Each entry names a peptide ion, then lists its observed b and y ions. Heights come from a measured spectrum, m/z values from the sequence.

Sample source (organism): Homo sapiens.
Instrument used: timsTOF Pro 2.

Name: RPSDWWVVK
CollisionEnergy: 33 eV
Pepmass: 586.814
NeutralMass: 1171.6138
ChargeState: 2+
ms2:
- [341.193, 91, "b3"]
- [456.220, 44, "b4"]
- [531.329, 57, "y4"]
- [642.299, 100, "b5"]
- [717.408, 37, "y5"]
- [828.379, 51, "b6"]
- [832.435, 52, "y6"]
- [927.447, 75, "b7"]
- [1026.516, 22, "b8"]

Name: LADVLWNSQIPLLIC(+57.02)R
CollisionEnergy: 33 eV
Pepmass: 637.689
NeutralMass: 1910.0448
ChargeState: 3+
ms2:
- [300.155, 10, "b3"]
- [335.150, 23, "y2"]
- [386.231, 31, "y6²⁺"]
- [399.224, 13, "b4"]
- [448.234, 20, "y3"]
- [512.308, 27, "b5"]
- [561.318, 25, "y4"]
- [674.402, 20, "y5"]
- [698.387, 17, "b6"]
- [771.455, 100, "y6"]
- [812.430, 32, "b7"]
- [884.539, 22, "y7"]
- [1012.597, 16, "y8"]
- [1027.521, 15, "b9"]
- [1099.629, 15, "y9"]
- [1140.605, 8, "b10"]
- [1213.672, 8, "y10"]

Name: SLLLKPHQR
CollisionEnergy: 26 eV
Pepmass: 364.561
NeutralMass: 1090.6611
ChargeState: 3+
ms2:
- [269.148, 18, "y4²⁺"]
- [303.178, 4, "y2"]
- [333.196, 13, "y5²⁺"]
- [440.236, 10, "y3"]
- [446.280, 10, "y7²⁺"]
- [502.822, 11, "y8²⁺"]
- [537.289, 100, "y4"]
- [665.384, 41, "y5"]
- [778.468, 8, "y6"]

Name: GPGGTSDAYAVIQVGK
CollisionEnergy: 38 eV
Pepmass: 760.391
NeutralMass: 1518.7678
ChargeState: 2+
ms2:
- [431.261, 13, "y4"]
- [643.414, 91, "y6"]
- [714.451, 94, "y7"]
- [806.332, 12, "b9"]
- [877.514, 100, "y8"]
- [948.551, 30, "y9"]
- [976.437, 65, "b11"]
- [1063.578, 69, "y10"]
- [1089.521, 64, "b12"]
- [1150.610, 74, "y11"]
- [1308.679, 38, "y13"]
- [1365.701, 26, "y14"]

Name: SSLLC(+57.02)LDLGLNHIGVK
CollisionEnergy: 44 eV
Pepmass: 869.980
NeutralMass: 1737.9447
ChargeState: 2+
ms2:
- [288.155, 100, "b3"]
- [303.203, 61, "y3"]
- [401.239, 63, "b4"]
- [416.287, 56, "y4"]
- [553.346, 85, "y5"]
- [561.270, 67, "b5"]
- [667.389, 51, "y6"]
- [674.354, 41, "b6"]
- [780.473, 94, "y7"]
- [789.381, 43, "b7"]
- [837.494, 76, "y8"]
- [902.465, 28, "b8"]
- [950.578, 55, "y9"]
- [1065.605, 78, "y10"]
- [1178.689, 53, "y11"]
- [1323.673, 33, "b12"]
- [1338.720, 39, "y12"]
- [1451.804, 15, "y13"]

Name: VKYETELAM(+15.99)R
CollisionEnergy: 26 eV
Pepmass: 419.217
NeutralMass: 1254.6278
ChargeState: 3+
ms2:
- [322.154, 42, "y2"]
- [391.234, 62, "b3"]
- [393.191, 100, "y3"]
- [506.276, 35, "y4"]
- [520.277, 35, "b4"]
- [621.324, 40, "b5"]
- [635.318, 60, "y5"]
- [736.366, 80, "y6"]
- [750.367, 16, "b6"]
- [865.408, 61, "y7"]

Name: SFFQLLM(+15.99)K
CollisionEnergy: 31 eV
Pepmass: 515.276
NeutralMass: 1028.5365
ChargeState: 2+
ms2:
- [294.148, 100, "y2"]
- [407.232, 32, "y3"]
- [520.316, 31, "y4"]
- [623.319, 30, "b5"]
- [648.375, 39, "y5"]
- [736.403, 21, "b6"]
- [795.443, 67, "y6"]
- [942.512, 20, "y7"]

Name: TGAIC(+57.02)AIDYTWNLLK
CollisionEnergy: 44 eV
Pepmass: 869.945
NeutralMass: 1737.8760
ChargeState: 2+
ms2:
- [260.197, 79, "y2"]
- [343.198, 72, "b4"]
- [487.324, 42, "y4"]
- [503.228, 71, "b5"]
- [574.265, 73, "b6"]
- [673.403, 44, "y5"]
- [687.349, 100, "b7"]
- [774.451, 35, "y6"]
- [802.376, 34, "b8"]
- [937.514, 83, "y7"]
- [1052.541, 66, "y8"]
- [1165.625, 43, "y9"]
- [1236.662, 47, "y10"]
- [1396.693, 86, "y11"]
- [1509.777, 31, "y12"]

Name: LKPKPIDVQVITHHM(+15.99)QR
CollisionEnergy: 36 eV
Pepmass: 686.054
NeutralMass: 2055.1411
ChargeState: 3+
ms2:
- [339.239, 79, "b3"]
- [587.272, 65, "y4"]
- [724.331, 82, "y5"]
- [795.414, 100, "y13²⁺"]
- [825.378, 91, "y6"]
- [907.988, 88, "y15²⁺"]
- [1037.531, 42, "y8"]